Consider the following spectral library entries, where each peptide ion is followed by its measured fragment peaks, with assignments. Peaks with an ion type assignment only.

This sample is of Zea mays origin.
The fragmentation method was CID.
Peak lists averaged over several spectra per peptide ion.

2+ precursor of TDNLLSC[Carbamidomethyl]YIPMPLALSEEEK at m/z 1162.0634
331.123	163	b_3
405.197	121	y_3
444.205	380	b_4
445.202	142	b_4+i
540.264	270	b_5-NH3
557.281	578	b_5
621.261	465	y_5
627.302	300	b_6-NH3
644.318	200	b_6
645.313	107	b_6+i
734.339	131	y_6
804.338	256	b_7
875.425	117	y_15-NH3(2+)
950.381	218	b_8-NH3
967.405	495	b_8
1015.511	251	y_9
1016.521	276	y_9+i
1017.508	112	y_9+2i
1052.490	114	a_9
1062.468	125	b_9-H2O
1063.460	291	b_9-NH3
1080.488	917	b_9
1243.607	999	y_11
1244.628	865	y_11+i
1519.767	140	y_13
Estimated confidence: very high

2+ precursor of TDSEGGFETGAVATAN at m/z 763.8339
305.141	338	y_3
376.176	420	y_4
433.149	206	b_4
475.244	314	y_5
547.191	185	b_6
603.299	248	y_7
666.269	207	a_7
676.245	201	b_7-H2O
694.258	443	b_7
704.347	328	y_8
754.820	201	p-H2O(2+)
805.288	174	b_8-H2O
823.299	564	b_8
906.334	209	b_9-H2O
924.347	291	b_9
963.361	125	b_10-H2O
981.365	257	b_10
1034.392	311	b_11-H2O
1052.404	999	b_11
1133.461	267	b_12-H2O
1151.469	647	b_12
1204.495	152	b_13-H2O
1222.510	426	b_13
1305.537	172	b_14-H2O
1323.556	203	b_14
Estimated confidence: very high

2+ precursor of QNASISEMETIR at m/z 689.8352
297.115	113	b_3-NH3
314.139	70	b_3
383.158	71	b_4-H2O
384.144	141	b_4-NH3
389.249	35	y_3
401.172	80	b_4
496.245	86	b_5-H2O
497.227	61	b_5-NH3
514.256	44	b_5
518.286	86	y_4
649.324	232	y_5
680.819	830	p-H2O(2+)
730.325	32	b_7
778.365	254	y_6
847.384	77	y_7-H2O
865.396	999	y_7
978.478	276	y_8
1065.510	320	y_9
1136.548	195	y_10
1250.585	58	y_11
Estimated confidence: very high